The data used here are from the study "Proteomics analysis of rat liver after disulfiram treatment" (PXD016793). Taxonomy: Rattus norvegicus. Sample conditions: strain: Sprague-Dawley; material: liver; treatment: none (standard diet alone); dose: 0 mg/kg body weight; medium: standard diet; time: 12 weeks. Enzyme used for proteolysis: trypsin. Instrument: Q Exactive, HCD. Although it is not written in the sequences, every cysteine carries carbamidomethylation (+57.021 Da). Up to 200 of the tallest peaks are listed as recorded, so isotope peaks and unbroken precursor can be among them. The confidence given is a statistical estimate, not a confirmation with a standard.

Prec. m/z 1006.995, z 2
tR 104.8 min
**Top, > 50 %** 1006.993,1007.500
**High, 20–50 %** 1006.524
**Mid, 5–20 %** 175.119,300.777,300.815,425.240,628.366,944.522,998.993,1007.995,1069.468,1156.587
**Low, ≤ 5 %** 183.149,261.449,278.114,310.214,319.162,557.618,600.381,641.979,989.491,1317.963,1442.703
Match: NYEFFRPDNTEAQLIR
Reliability: probable
Chemical formula: C90H133N25O28 | Monoisotopic mass: 2011.9752 Da | Share of listed intensity explained: 65% | Bonds covered: 5 of 15 | Order not shown by the fragments: N1-Y2, E3-R6, P7-D8, N9-E11, A12-I15
Peak assignments: 175.119 y_1 | 278.114 b_2 | 600.381 y_5 | 944.522 y_8 | 1006.993 prec^2 | 1007.500 prec^2+i | 1007.995 prec^2+2i | 1069.468 b_8 | 1156.587 y_10